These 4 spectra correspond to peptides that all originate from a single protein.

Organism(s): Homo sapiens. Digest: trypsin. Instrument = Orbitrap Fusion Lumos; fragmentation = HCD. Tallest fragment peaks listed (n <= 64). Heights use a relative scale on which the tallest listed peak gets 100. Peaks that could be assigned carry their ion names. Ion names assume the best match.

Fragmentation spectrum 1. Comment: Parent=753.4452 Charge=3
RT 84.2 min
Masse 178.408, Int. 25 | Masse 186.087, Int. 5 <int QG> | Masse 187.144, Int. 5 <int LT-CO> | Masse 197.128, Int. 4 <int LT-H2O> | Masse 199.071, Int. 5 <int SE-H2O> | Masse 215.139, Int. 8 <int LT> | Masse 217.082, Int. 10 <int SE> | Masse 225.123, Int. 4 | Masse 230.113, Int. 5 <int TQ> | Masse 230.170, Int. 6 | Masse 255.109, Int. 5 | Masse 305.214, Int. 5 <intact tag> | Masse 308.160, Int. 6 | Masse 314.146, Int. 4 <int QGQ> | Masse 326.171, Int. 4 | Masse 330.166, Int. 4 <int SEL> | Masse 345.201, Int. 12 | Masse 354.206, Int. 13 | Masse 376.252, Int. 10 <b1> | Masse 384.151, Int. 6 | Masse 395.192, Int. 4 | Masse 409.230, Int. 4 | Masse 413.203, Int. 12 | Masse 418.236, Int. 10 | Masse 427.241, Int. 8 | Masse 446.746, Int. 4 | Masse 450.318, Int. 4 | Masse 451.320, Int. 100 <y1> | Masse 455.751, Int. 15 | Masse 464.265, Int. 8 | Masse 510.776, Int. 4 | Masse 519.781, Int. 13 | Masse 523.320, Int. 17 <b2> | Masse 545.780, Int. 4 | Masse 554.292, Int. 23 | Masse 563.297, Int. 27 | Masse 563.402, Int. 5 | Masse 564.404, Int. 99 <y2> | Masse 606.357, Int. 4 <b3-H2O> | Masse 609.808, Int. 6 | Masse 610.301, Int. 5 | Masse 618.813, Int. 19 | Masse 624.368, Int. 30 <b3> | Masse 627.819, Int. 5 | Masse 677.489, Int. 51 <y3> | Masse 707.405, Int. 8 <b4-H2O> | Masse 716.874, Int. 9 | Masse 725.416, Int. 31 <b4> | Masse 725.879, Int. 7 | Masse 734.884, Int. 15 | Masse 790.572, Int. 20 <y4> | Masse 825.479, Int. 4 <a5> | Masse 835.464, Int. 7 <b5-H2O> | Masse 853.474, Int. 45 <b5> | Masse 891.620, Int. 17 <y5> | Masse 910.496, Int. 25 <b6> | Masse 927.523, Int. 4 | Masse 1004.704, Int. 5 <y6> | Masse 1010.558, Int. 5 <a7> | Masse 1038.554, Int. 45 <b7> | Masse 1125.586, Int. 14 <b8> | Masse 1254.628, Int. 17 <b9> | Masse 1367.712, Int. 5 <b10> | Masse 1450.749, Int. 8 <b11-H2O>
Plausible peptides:
1) (tmtpro)-AFTTQGQSELTLLLK(tmtpro) (confidence 0.99)

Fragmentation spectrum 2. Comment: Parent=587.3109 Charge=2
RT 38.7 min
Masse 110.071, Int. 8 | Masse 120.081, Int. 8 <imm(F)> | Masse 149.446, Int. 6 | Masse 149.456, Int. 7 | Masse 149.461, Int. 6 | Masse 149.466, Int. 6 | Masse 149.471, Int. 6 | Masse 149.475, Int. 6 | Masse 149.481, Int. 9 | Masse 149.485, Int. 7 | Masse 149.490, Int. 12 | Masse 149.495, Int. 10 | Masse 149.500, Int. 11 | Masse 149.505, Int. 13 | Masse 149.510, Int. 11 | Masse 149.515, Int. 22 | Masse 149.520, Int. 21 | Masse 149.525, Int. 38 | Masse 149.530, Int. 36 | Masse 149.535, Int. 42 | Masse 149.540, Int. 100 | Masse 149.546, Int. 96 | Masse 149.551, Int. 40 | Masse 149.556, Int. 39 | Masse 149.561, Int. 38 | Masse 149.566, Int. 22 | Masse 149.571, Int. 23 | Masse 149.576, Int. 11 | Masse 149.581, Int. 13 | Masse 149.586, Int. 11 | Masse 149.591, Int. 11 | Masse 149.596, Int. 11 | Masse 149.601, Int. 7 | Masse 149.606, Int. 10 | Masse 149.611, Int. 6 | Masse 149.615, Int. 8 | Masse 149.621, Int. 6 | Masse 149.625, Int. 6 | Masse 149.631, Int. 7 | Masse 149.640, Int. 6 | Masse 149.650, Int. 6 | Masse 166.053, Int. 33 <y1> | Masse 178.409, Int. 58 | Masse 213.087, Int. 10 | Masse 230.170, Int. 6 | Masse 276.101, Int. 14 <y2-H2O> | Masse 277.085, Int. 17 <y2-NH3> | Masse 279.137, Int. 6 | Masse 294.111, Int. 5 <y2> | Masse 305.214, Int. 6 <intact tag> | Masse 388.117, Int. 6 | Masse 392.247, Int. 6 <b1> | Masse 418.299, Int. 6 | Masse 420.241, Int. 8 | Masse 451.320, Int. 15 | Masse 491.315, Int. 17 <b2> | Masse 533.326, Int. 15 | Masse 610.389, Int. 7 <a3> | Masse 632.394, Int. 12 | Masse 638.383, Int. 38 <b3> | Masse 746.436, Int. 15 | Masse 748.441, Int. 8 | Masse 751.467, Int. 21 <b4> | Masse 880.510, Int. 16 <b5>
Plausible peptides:
1) (tmtpro)-SVFLEQM(ox) (confidence 0.99)

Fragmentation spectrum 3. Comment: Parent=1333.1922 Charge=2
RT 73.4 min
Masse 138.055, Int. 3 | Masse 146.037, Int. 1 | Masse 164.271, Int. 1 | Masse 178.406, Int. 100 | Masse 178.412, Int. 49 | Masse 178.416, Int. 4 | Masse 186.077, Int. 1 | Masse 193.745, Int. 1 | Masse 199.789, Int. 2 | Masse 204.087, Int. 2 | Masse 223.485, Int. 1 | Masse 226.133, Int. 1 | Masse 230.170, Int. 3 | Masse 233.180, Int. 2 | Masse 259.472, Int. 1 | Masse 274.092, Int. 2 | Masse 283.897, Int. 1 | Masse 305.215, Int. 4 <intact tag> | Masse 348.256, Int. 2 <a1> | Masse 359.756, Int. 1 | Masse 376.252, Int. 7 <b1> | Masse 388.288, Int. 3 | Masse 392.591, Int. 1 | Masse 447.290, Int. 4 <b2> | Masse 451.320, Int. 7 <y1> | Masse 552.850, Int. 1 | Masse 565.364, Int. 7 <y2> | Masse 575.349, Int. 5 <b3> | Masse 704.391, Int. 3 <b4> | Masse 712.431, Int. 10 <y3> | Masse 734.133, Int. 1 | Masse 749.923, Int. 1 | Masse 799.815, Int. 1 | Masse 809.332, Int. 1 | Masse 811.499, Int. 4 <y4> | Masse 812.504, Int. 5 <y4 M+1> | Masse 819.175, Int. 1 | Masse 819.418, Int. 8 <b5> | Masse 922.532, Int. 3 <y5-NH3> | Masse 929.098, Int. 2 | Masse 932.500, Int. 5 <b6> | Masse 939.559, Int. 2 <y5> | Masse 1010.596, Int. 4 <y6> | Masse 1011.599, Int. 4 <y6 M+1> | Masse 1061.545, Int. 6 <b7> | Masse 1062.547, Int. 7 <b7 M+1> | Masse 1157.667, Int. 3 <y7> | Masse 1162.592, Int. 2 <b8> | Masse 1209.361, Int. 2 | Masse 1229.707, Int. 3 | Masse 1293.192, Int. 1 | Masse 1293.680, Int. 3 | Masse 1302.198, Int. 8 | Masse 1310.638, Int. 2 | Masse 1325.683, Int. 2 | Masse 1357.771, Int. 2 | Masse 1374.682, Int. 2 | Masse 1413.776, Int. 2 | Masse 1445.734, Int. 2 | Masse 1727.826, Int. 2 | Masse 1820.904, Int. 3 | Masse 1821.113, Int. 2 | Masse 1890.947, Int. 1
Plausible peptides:
1) (tmtpro)-AAQEDLETM(ox)QAFAQVFNK(tmtpro) (confidence 0.99)

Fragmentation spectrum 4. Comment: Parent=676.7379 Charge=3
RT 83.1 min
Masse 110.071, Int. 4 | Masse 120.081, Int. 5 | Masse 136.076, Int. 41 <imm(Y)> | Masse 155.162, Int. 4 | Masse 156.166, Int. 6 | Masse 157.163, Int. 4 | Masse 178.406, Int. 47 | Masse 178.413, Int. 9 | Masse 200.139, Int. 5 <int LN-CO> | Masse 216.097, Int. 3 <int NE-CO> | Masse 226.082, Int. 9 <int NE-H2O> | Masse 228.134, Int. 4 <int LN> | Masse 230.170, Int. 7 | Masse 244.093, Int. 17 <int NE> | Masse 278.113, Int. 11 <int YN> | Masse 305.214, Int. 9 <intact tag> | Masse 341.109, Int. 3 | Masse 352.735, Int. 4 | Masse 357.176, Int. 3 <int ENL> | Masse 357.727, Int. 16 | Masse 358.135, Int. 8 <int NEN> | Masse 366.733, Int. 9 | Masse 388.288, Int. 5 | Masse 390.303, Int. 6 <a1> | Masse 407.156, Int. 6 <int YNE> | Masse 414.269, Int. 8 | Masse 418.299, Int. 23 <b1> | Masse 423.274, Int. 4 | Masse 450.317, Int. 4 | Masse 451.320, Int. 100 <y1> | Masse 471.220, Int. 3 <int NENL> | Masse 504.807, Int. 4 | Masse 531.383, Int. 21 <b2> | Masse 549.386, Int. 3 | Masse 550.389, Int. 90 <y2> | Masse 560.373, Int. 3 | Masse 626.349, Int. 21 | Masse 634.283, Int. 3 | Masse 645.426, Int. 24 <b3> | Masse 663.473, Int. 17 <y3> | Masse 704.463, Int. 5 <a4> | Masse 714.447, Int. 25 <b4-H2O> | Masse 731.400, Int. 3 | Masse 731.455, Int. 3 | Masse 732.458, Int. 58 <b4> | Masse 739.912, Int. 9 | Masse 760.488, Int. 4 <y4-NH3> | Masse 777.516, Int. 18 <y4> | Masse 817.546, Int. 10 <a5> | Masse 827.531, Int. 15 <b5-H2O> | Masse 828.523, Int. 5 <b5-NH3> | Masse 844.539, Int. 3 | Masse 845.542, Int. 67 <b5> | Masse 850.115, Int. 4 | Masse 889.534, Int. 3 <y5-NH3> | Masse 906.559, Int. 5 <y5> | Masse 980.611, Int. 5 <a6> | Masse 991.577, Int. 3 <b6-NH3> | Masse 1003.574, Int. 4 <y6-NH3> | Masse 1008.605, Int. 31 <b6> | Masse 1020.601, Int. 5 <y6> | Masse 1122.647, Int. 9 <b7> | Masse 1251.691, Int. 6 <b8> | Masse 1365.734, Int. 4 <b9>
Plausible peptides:
1) (tmtpro)-ILNSLYNENLVK(tmtpro) (confidence 0.99)

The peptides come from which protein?
eIF5-mimic protein 2 (BZW1, Q7L1Q6).

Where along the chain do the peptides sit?
AAQEDLETMQAFAQVFNK (99-116), ILNSLYNENLVK (167-178), AFTTQGQSELTLLLK (330-344), SVFLEQM (391-397).

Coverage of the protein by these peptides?
Covered residues: 52/419 (12%).